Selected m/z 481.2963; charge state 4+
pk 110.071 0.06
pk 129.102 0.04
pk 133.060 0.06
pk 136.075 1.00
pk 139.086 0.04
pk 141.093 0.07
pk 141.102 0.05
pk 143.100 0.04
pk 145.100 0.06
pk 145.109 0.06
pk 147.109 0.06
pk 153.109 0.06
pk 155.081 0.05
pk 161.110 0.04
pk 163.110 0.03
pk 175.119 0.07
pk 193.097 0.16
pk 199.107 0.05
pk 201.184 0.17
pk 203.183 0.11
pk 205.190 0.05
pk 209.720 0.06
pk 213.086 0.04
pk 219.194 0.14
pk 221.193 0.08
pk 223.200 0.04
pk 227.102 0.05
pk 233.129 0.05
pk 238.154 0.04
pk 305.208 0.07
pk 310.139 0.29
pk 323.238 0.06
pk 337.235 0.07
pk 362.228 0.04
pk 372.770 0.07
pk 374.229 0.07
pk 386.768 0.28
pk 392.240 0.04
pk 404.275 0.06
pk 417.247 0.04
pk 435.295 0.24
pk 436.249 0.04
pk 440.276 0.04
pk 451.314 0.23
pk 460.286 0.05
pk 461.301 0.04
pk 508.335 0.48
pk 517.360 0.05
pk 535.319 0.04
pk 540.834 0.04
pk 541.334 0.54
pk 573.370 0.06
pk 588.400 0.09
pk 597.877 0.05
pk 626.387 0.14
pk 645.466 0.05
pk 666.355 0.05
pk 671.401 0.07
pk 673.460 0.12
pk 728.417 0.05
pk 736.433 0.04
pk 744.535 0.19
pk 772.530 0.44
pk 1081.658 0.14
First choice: (+304.21)-RVIVPPDLGYGK(+304.21)
Estimated probability: 0.99
Alternative assignments: none
Mods: an iTRAQ 8-plex tag on the N-terminus and an iTRAQ 8-plex tag on K12; Molecular formula: C75[13C]14H148N22[15N]2O22; Theoretical neutral mass: 1921.1610 Da; Precursor error: -2.6 ppm; Residues the ladder does not order: R1-I3, P6-D7
Annotation: 136.075 = immonium Y | 541.334 = b(7)++ | 508.335 = y(2)+ | 772.530 = b(4)+ | 310.139 = internal-PPD | 386.768 = b(4)++ | 435.295 = b(5)++ | 451.314 = y(1)+ | 744.535 = a(4)+ | 626.387 = b(9)++ | 1081.658 = b(7)+ | 673.460 = b(3)+ | 305.208 = whole tag | 337.235 = b(3)++ | 671.401 = y(3)+ | 597.877 = b(8)++ | 728.417 = y(4)+ | 645.466 = a(3)+ | 736.433 = b(11)++ | 213.086 = internal-PD

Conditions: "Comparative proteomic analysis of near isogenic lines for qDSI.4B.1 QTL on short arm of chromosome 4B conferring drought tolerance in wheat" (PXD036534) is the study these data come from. The material is from Triticum aestivum. Protein cleavage by trypsin. MS instrument: Q Exactive HF.